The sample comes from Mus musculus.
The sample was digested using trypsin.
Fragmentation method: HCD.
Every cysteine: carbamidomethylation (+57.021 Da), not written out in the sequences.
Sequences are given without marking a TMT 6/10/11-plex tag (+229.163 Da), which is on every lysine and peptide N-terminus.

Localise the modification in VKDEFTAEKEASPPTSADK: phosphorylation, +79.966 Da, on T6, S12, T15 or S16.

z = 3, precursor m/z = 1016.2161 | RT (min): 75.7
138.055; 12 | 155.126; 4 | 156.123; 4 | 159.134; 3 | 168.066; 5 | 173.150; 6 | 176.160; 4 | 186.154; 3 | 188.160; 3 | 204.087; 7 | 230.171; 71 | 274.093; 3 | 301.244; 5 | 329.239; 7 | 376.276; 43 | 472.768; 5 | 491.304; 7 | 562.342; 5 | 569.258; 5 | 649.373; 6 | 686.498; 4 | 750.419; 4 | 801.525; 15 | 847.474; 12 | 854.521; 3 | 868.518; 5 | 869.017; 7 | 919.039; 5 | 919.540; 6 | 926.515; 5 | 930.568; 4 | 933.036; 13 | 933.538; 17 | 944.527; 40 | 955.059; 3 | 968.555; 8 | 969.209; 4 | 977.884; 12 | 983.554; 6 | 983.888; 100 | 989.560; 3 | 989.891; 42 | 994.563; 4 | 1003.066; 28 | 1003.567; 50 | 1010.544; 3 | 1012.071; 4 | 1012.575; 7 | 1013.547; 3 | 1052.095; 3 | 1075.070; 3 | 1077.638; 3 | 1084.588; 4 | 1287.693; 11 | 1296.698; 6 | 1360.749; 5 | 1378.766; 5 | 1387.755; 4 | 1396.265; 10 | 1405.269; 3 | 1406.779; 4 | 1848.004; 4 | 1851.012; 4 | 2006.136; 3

Localized to S12: VKDEFTAEKEAS[Phospho]PPTSADK. What is seen for y7++ at 472.768, y6 at 847.474 and y7 at 944.527 fits S12 and does not fit T15. S12, not S16, is consistent with y4 at 649.373, y6 at 847.474 and y7 at 944.527. A modification at S12 accounts for b9++ at 868.518, b10++ at 933.036 and b11++ at 968.555, whereas one at T6 does not.

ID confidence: 99%
Matched peaks: 230.171 (whole tag); 301.244 (a1); 329.239 (b1); 376.276 (y1); 472.768 (y7++); 491.304 (y2); 562.342 (y3); 569.258 (internal PPTSAD); 649.373 (y4); 686.498 (b2); 750.419 (y5); 801.525 (b3); 847.474 (y6); 868.518 (b9++); 869.017 (b9++ M+1); 926.515 (y7-H2O); 930.568 (b4); 933.036 (b10++); 933.538 (b10++ M+1); 944.527 (y7); 968.555 (b11++); 983.554 (parent-H3PO4+++); 1003.066 (b12-H3PO4++); 1003.567 (b12-H3PO4++ M+1); 1010.544 (parent-NH3+++); 1013.547 (y8-H3PO4); 1077.638 (b5); 1084.588 (y9-H3PO4); 1360.749 (b8-H2O); 1378.766 (b8)